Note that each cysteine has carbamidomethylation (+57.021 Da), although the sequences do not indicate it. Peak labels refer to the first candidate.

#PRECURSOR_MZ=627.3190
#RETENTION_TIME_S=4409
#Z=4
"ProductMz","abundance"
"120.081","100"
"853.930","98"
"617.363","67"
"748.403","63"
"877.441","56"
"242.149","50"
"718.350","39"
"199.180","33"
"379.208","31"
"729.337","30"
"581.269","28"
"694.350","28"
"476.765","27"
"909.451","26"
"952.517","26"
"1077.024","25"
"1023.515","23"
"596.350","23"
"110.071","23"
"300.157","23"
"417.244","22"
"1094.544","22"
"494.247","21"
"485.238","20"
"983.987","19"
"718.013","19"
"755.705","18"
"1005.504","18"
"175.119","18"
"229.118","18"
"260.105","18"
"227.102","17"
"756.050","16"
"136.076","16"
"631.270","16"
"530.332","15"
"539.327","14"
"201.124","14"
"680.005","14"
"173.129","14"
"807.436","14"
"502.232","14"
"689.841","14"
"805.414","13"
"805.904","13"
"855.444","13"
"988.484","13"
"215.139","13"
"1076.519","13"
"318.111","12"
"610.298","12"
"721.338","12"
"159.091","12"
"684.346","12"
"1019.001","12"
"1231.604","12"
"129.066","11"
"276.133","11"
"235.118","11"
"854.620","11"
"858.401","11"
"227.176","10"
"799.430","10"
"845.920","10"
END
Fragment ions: 175.119 -> y1; 379.208 -> y3; 581.269 -> y5; 694.350 -> y6; 807.436 -> y7; 1023.515 -> y9; 1094.544 -> y10; 1231.604 -> y11; 805.414 -> y14²⁺; 853.930 -> y15²⁺; 1019.001 -> y18²⁺; 1076.519 -> y19²⁺; 718.013 -> y19³⁺; 755.705 -> y20³⁺; 129.066 -> b2; 242.149 -> b3; 1005.504 -> y9-H2O; 909.451 -> y16-NH3²⁺; 300.157 -> int. IDA; 318.111 -> int. DAM; 110.071 -> imm H; 120.081 -> imm F; 718.350 -> y19³⁺ isotope; 1077.024 -> y19²⁺ isotope
First choice: GAIIDAMQPHQLHASEILSN(deam)GFR - very strong
Modifications: deamidation on N20 | Chemical formula: C109H172N32O34S | Theoretical neutral mass: 2505.2434 Da | Bond coverage: 14 of 22 | Source protein: von Willebrand factor A domain-containing protein 1 (Vwa1, Q642A6) | Residues whose order the peaks leave open: G1-A2, A6-Q8, H10-L12, S15-E16, S19-N20, G21-F22

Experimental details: The sample was prepared from Rattus norvegicus. Conditions of this sample: material: decellularized polycaprolactone fiber reinforced biotube. Digestion protease: trypsin. Instrument: Orbitrap Fusion; fragmentation: HCD.